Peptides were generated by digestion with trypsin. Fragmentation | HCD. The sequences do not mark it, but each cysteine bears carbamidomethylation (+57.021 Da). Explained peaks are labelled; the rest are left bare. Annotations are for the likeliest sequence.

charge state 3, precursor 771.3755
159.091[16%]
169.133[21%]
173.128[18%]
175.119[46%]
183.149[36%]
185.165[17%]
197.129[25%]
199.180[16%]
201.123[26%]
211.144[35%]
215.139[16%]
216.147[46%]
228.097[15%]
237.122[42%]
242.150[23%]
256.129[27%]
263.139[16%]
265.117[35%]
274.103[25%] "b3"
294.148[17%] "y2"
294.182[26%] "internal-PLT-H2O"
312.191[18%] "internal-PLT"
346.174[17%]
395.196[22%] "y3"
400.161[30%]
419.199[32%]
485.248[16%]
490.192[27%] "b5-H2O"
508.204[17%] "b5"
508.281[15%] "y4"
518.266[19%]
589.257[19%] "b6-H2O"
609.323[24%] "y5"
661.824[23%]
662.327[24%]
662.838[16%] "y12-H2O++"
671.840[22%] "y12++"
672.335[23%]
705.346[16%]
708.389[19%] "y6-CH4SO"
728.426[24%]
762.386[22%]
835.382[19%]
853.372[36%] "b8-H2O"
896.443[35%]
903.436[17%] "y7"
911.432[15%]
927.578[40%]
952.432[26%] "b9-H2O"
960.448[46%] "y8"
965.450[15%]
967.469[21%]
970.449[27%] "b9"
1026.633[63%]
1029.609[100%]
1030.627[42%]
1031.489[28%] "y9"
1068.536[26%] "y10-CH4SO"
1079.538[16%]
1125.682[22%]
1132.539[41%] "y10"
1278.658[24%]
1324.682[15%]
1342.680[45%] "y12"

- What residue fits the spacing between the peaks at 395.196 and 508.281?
  The gap amounts to 113.085; the matching residue is leucine or isoleucine (L/I) at residue mass 113.084.

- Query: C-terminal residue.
  Lysine (K)

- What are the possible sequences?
  DGTYAVTYVPLTAGMYTLTM[+15.9949]K (very strong)

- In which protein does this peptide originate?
  Filamin-B (Flnb, Q80X90), residues 1187 to 1207.

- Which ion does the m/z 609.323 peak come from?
  m/z: 609.323 | Ion: y5 | Description: the last 5 residues (TLTMK), charge 1+

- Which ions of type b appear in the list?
  b3, b5 and b9.

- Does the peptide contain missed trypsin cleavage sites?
  No, none.